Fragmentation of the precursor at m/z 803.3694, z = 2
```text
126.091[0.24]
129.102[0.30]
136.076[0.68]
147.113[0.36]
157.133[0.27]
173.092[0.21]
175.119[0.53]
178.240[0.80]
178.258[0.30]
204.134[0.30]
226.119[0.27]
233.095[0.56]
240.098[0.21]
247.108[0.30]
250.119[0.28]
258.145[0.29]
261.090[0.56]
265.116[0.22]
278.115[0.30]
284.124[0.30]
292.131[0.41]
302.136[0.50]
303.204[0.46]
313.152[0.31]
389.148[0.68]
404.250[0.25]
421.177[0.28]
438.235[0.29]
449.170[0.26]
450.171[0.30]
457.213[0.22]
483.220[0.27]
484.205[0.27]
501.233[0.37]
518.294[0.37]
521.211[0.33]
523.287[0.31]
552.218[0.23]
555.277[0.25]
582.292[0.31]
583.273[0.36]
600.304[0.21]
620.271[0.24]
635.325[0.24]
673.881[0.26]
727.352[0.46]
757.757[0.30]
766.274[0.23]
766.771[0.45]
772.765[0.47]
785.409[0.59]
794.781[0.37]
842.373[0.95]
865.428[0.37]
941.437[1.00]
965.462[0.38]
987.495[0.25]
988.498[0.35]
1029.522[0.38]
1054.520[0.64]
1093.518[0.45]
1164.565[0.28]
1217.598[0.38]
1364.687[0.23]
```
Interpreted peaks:
mz,ion
147.11,y(1)
438.24,y(3)
727.35,y(6)
842.37,y(7)
941.44,y(8)
1054.52,y(9)
1217.60,y(10)
261.09,b(2)
389.15,b(3)
552.22,b(4)
129.10,y(1)-H2O
258.15,y(2)-NH3
600.30,y(10)-H2O²⁺
233.10,a(2)
136.08,Imm-Y
Plausible peptides:
#1 MEQYLVDGTMYQK, probability 99%
Chemical formula: C70H108N16O23S2
Calculated monoisotopic mass: 1604.7215 Da
Neutral mass: 1604.724 Da
Peptide ends: one end was not made by the enzyme

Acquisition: Sample organism: Moorella thermoacetica ATCC 39073. The sample: strain: ATCC 39073. The digestion used trypsin. Spectra were acquired by HCD fragmentation; the instrument was Orbitrap Fusion Lumos.